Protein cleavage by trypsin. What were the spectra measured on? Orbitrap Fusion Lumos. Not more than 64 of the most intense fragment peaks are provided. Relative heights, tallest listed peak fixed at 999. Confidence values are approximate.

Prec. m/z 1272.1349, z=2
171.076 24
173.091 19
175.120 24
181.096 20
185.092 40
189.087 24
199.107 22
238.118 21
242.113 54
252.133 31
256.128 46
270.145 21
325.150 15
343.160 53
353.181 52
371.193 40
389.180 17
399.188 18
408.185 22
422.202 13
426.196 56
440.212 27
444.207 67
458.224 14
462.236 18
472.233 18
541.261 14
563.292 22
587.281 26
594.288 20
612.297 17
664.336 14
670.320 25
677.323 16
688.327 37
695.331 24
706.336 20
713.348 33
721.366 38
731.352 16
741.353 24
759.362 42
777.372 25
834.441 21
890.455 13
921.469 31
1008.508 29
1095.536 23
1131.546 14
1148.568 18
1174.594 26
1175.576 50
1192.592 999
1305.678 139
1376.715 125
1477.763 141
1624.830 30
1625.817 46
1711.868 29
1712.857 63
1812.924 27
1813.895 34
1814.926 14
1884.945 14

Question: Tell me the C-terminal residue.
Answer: R, arginine.

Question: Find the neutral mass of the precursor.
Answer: 2542.255 Da, calculated as (m/z − 1.00728) × 2.

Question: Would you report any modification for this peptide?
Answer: Negative.

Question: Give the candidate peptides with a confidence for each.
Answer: STATTPTATSFTAIPSSSLGTTWTR (high, 99%)

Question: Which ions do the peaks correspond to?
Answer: 171.076 = b2-18, 173.091 = TA internal, 175.120 = y1, 181.096 = TP-18 internal, 185.092 = PS internal, 189.087 = b2, 199.107 = TP internal, 242.113 = b3-18, 252.133 = PTA-18 internal, 270.145 = PTA internal, 343.160 = b4-18, 371.193 = ATTP internal, 389.180 = TTW internal, 444.207 = b5-18, 458.224 = PTATS internal, 541.261 = b6-18, 563.292 = y4, 664.336 = y5, 713.348 = b8-18, 721.366 = y6, 731.352 = b8, 834.441 = y7, 921.469 = y8, 1008.508 = y9, 1095.536 = y10, 1174.594 = y11-18, 1175.576 = y11-17, 1192.592 = y11, 1305.678 = y12, 1376.715 = y13, 1477.763 = y14, 1624.830 = y15, 1711.868 = y16, 1812.924 = y17

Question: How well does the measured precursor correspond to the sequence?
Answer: By calculation the m/z is 1272.1348, which means an error of +0.1 ppm.

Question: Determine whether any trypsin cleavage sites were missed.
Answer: Count: 0.

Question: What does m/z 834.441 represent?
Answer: m/z 834.441 = y7; the last 7 residues (LGTTWTR), charge 1+.

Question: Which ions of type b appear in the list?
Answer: b2 and b8.